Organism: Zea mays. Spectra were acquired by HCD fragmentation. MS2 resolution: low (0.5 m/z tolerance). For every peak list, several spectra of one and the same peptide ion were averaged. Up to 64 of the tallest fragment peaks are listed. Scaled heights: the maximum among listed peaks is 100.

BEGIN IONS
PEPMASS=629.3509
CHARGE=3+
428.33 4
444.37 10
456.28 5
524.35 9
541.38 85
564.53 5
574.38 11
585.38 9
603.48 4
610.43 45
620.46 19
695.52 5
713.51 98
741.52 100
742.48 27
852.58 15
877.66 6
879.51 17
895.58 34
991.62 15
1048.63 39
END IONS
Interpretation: RIGVN(+0.98)SIPGIEEVNIFK, probability 90%
Modifications: deamidation on N5 | Chemical formula: C85H140N22O26 | Monoisotopic mass: 1885.0309 Da | Matched intensity: 86% | Bond coverage: 5 of 16 | Order not fixed by the main ion series: R1-N5, S6-I7, I10-E12, V13-K17
Marked peaks: b_5-17 524.35, b_5 541.38, y_10-18^2 564.53, y_5-17 603.48, b_6-18 610.43, y_5 620.46, a_7 713.51, b_7 741.52, b_7 13C 742.48, b_9-18 877.66, b_9 895.58, y_8 991.62, y_9 1048.63